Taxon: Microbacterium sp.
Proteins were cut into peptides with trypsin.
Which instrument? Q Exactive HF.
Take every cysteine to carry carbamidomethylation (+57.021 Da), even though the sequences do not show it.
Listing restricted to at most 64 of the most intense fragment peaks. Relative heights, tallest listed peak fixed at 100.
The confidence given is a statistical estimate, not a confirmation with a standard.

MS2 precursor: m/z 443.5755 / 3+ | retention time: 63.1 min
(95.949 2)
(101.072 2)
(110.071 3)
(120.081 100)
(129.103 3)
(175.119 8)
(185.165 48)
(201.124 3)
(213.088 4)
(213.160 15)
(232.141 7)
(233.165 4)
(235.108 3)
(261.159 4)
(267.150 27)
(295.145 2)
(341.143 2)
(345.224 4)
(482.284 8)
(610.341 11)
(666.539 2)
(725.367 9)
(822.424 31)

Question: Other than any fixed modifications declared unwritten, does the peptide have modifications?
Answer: Modifications to report: none.

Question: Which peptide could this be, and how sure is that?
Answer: VLFFPDQHLGR
Confidence: high

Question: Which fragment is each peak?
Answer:
imm(Q) 101.072
imm(H) 110.071
imm(F) 120.081
y(1) 175.119
a(2) 185.165
int PD 213.088
b(2) 213.160
y(2) 232.141
int LF-CO 233.165
int LF 261.159
int FF-CO 267.150
int FF 295.145
int PDQ 341.143
y(3) 345.224
y(4) 482.284
y(5) 610.341
y(6) 725.367
y(7) 822.424

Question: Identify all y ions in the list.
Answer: y1, y2, y3, y4, y5, y6 and y7.

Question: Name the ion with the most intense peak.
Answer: Identity of m/z 120.081: imm(F) - the immonium ion of phenylalanine.

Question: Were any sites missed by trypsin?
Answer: Count: 0.